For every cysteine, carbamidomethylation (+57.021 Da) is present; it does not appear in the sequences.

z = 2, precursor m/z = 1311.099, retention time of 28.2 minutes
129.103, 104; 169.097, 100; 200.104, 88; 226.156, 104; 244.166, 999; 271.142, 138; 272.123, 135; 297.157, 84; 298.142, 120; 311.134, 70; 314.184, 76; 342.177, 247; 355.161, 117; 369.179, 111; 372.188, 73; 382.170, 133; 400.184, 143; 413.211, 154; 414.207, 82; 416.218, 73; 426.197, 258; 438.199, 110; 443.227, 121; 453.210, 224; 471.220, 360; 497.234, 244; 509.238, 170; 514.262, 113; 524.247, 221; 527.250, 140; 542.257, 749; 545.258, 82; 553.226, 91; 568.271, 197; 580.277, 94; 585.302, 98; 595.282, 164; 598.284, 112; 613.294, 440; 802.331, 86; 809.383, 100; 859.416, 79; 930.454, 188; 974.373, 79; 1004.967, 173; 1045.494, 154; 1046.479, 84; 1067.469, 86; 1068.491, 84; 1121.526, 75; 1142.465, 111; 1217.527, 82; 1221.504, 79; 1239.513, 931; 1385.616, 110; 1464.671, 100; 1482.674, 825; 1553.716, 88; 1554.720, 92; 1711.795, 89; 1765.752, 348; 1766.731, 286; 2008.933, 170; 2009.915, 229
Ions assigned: 129.103 y1-H2O, 169.097 int(AP), 200.104 int(AGA), 226.156 y2-H2O, 244.166 y2, 271.142 int(AGAA), 272.123 b3, 298.142 int(PAE), 355.161 int(PAEG), 369.179 int(APAE), 372.188 a5, 382.170 b5-H2O, 400.184 b5, 416.218 y4, 438.199 int(PPAGD), 443.227 a6, 453.210 b6-H2O, 471.220 b6, 514.262 a7, 524.247 b7-H2O, 527.250 y5-H2O, 542.257 b7, 545.258 y5, 553.226 int(PPAGDD), 585.302 a8, 595.282 b8-H2O, 613.294 b8, 859.416 y8, 930.454 y9, 1004.967 y21²⁺, 1045.494 y10, 1067.469 y23-NH3²⁺, 1068.491 b13, 1121.526 b14-H2O, 1217.527 y12, 1385.616 y14, 1464.671 y15-H2O, 1482.674 y15, 1553.716 y16, 1554.720 y16 13C, 1711.795 y18, 2008.933 y21
Candidate: AAEAGAAAPAEGTAPPAGDDAGKEEGDPK
Est. probability: 0.99
Mods: none | Calculated monoisotopic mass: 2620.1889 Da | Share of listed intensity explained: 65% | Backbone bonds with an ion: 16 of 28 | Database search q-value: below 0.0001 | Protein: Brain abundant membrane attached signal protein 1 (BASP1, A0A5F9CFU9) | Position in protein: 146-174 | Species: Oryctolagus cuniculus | Neutral mass: 2620.183 Da | Order taken from the database: A1-E3, A4-G5, P9-E11, G12-T13, P16-A17, G18-D19, G22-E24, G26-D27, P28-K29

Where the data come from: The specimen is from Oryctolagus cuniculus. Sample conditions: material: brain-derived extracellular vesicles. The protease used was trypsin. Acquisition was done on Orbitrap Exploris 240.